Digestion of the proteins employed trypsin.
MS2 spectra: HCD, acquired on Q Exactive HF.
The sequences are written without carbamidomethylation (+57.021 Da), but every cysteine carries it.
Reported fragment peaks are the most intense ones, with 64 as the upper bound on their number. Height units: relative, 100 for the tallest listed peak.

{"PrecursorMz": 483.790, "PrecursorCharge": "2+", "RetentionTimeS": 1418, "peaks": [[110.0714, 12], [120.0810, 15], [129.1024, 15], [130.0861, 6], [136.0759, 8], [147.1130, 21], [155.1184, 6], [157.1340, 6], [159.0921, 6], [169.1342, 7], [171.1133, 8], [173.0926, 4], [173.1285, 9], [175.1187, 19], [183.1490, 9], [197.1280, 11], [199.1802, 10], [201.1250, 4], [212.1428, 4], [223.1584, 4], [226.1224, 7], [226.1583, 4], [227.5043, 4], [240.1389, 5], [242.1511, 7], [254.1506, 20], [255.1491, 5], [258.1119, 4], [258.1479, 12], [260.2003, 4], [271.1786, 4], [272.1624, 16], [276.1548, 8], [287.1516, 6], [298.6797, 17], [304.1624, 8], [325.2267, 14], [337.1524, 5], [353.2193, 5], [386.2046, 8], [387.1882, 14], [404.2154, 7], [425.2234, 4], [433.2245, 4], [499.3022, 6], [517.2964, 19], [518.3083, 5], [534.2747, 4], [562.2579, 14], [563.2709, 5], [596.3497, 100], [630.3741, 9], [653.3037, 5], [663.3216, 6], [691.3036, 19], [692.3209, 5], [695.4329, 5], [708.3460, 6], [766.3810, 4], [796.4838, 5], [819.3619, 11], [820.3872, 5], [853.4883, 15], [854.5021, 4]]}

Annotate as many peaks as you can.
b2: 171.1133
y1: 175.1187
b3-H2O: 254.1506
y2-NH3: 255.1491
int GTV: 258.1479
b3: 272.1624
y5²⁺: 298.6797
b4-H2O: 353.2193
y4: 499.3022
b6: 596.3497
y6: 695.4329
y8: 853.4883

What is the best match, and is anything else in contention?
LGTVPQVPR (prob. 0.99)
Another precursor seems to contribute: FREEEQLLQEK, charge 3, m/z 483.58; its peaks: y1 147.1130, y2 276.1548, y3 404.2154, b3 433.2245, y4 517.2964, b5 691.3036, b6 819.3619